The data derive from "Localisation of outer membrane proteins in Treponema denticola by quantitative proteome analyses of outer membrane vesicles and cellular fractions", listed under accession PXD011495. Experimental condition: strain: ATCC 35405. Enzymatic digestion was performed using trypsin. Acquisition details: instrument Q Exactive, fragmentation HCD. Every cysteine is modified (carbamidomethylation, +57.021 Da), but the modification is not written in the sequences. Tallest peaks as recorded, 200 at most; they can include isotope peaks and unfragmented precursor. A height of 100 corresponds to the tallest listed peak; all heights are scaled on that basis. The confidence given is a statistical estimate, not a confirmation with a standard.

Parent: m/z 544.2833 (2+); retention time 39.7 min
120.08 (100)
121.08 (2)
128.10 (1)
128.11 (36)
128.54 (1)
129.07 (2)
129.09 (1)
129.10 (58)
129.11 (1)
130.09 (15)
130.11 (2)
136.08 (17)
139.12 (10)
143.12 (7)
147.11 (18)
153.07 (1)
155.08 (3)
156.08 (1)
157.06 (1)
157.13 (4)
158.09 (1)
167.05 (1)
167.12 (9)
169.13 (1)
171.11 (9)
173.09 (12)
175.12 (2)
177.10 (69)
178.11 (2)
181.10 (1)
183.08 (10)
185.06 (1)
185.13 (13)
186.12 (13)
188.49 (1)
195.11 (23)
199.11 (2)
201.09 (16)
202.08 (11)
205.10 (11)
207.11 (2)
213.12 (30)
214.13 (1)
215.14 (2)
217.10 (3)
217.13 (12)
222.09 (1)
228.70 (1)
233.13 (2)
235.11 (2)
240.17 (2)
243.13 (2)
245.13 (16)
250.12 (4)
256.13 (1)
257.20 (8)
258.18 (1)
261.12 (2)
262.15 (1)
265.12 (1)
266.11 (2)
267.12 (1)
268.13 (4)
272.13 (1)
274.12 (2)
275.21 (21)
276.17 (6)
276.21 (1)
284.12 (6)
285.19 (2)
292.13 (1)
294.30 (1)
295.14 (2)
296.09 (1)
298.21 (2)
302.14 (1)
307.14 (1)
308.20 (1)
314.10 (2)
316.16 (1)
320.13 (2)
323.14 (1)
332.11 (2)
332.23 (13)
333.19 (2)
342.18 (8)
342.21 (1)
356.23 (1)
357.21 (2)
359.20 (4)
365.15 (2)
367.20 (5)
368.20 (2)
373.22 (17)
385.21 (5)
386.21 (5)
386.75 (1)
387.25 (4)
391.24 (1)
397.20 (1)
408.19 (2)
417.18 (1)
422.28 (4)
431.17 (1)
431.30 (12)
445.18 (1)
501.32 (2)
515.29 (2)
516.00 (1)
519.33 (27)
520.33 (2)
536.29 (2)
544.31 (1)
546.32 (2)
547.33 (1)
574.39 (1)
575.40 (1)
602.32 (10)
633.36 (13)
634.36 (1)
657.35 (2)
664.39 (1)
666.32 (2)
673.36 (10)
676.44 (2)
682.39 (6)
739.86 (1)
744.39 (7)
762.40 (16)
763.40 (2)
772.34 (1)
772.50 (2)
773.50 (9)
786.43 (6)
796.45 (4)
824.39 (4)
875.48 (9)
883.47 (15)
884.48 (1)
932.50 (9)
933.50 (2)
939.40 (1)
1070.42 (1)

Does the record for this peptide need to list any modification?
No, none to report.

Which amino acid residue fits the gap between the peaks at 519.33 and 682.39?
A difference of 163.06 is observed; it matches tyrosine (Y), residue mass 163.06.

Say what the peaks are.
147.11 (y1) | 275.21 (y2) | 422.28 (y3) | 519.33 (y4) | 682.39 (y5) | 883.47 (y7) | 205.10 (b2) | 292.13 (b3) | 129.10 (y1-H2O) | 130.09 (y1-NH3) | 257.20 (y2-H2O) | 258.18 (y2-NH3) | 501.32 (y4-H2O) | 333.19 (y5-NH3^2+) | 274.12 (b3-H2O) | 177.10 (a2) | 365.15 (int(SNY)) | 373.22 (int(PFK)) | 408.19 (int(YPF)) | 536.29 (int(YPFK)) | 120.08 (immonium F) | 136.08 (immonium Y) | 121.08 (immonium F isotope) | 130.11 (y1-H2O isotope) | 178.11 (a2 isotope) | 276.21 (y2 isotope) | 520.33 (y4 isotope) | 884.48 (y7 isotope)

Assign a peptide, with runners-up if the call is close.
#1 GFSNYPFKK | 99%

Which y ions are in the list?
y1, y2, y3, y4, y5 and y7.